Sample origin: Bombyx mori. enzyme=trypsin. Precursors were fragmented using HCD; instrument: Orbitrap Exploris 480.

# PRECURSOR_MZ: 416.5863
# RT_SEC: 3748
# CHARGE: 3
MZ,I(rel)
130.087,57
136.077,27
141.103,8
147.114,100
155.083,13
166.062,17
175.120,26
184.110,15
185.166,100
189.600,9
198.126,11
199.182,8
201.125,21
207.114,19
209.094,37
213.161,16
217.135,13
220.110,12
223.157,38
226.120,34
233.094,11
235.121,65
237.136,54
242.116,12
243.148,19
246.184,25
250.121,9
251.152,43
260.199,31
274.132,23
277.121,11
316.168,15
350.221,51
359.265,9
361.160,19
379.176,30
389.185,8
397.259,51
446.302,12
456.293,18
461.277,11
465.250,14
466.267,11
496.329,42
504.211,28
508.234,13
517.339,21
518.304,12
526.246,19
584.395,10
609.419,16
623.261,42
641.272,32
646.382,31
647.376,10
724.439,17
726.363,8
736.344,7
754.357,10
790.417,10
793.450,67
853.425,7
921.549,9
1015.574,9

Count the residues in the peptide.
The peptide has 11 residues.

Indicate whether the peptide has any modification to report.
No modification to report.

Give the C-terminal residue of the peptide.
The residue is lysine (K).

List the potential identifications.
VINKFEASLVK - near certain, 99%

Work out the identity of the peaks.
130.087,y_1-NH3
147.114,y_1
185.166,a_2
213.161,b_2
246.184,y_2
359.265,y_3
446.302,y_4
461.277,y_8(2+)
517.339,y_5
518.304,y_9(2+)
646.382,y_6
793.450,y_7
921.549,y_8
Probable co-eluting peptide: HPGSFDIVHIK (3+), giving b_2 235.121, y_2 260.199, b_4 379.176, y_3 397.259, y_4 496.329, b_5 526.246, b_6 641.272, y_6 724.439, b_7 754.357, b_8 853.425